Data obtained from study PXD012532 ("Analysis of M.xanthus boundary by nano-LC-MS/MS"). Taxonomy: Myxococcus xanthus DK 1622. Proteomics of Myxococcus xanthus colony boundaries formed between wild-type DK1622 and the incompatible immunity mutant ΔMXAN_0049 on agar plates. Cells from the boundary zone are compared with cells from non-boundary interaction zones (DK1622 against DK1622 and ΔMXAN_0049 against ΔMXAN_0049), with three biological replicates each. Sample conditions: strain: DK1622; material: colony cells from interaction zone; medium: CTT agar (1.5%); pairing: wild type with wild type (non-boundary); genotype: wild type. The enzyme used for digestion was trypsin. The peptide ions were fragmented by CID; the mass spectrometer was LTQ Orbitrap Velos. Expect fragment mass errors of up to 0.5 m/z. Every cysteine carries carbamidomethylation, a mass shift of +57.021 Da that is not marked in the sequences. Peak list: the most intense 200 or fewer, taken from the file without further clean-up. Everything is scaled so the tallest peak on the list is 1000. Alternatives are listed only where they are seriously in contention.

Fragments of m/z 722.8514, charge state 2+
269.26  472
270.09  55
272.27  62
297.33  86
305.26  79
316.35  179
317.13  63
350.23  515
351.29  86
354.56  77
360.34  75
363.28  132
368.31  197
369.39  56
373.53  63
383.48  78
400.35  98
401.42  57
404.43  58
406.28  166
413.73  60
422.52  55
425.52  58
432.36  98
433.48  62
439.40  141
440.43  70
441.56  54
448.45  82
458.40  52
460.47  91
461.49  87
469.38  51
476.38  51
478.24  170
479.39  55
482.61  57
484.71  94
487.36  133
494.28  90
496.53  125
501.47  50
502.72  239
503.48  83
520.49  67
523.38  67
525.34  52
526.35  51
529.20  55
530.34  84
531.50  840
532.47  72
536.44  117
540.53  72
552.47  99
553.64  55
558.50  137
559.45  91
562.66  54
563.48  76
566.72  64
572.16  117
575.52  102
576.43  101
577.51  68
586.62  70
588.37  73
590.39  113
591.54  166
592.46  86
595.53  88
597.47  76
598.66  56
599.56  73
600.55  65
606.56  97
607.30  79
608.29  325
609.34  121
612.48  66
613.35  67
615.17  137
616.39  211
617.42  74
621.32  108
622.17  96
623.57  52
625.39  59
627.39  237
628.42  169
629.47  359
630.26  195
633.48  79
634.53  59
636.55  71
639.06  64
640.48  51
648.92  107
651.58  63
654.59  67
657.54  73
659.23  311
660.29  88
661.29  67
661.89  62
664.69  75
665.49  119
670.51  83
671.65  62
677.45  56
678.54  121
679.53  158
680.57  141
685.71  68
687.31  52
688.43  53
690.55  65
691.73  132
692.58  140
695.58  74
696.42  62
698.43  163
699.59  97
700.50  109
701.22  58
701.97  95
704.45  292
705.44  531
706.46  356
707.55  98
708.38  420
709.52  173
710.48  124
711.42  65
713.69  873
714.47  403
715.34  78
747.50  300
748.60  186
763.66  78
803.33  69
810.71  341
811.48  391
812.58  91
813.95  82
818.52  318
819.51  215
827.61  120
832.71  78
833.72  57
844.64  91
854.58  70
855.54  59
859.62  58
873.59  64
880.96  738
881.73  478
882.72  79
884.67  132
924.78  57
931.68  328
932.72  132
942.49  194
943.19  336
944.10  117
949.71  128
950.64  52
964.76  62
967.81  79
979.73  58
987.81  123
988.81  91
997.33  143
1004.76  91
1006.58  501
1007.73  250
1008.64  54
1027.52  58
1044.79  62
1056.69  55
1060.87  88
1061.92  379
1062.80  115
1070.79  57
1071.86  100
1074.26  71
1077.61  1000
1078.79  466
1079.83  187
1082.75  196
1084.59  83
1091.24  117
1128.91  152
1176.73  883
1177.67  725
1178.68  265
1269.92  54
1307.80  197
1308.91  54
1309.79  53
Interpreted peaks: 363.28: y3 | 591.54: y5 | 690.55: y6 | 747.50: y7 | 818.52: y8 | 1006.58: y10 | 1077.61: y11 | 1176.73: y12 | 1307.80: y13 | 269.26: b2 | 368.31: b3 | 439.40: b4 | 627.39: b6 | 698.43: b7 | 854.58: b9 | 350.23: b3-H2O | 478.24: y4 or b5-H2O | 713.69: precursor-H2O^2 | 351.29: b3-H2O+i | 369.39: b3+i | 592.46: y5+i | 699.59: b7+i | 748.60: y7+i | 819.51: y8+i | 1007.73: y10+i | 1078.79: y11+i | 1177.67: y12+i | 1308.91: y13+i
Rank 1: HMVAGMAGVLDTSR - very high, 99%
Theoretical neutral mass: 1443.6963 Da; Bond coverage: 9 of 13; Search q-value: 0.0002; Organism: Myxococcus xanthus